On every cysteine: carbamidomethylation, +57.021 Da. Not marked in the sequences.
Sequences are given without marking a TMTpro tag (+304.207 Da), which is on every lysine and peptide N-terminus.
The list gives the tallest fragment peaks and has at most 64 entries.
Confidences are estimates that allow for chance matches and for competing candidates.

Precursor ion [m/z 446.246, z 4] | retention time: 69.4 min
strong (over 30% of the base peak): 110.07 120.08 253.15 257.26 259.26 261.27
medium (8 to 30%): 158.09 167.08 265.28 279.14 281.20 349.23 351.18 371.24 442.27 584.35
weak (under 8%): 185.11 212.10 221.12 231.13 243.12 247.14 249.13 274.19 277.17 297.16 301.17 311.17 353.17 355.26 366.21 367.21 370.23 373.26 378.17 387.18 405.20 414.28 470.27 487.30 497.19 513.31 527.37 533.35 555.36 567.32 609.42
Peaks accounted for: 110.07 = imm(H), 120.08 = imm(F), 158.09 = y1-NH3, 274.19 = y2, 373.26 = y3, 414.28 = a1, 442.27 = b1, 470.27 = y4-NH3, 487.30 = y4, 527.37 = a2, 555.36 = b2, 567.32 = y5-NH3, 584.35 = y5
Leading candidate: HLETFEHPNVVR
Chance of being right: 0.99
Share of listed intensity explained: 39% | Bonds covered: 6 of 11 | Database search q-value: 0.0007

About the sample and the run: The sample derives from Cricetulus griseus. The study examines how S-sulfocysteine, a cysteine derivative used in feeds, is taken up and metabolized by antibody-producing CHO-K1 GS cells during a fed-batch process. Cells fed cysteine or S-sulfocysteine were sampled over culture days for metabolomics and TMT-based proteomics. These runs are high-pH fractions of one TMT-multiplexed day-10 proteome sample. Experimental condition: run type: fraction series; strain: CHO-K1 GS; material: cells; extract: tryptic peptides, high pH reversed-phase fraction; fraction: fraction 2. The protease here was trypsin. Instrument | timsTOF Pro.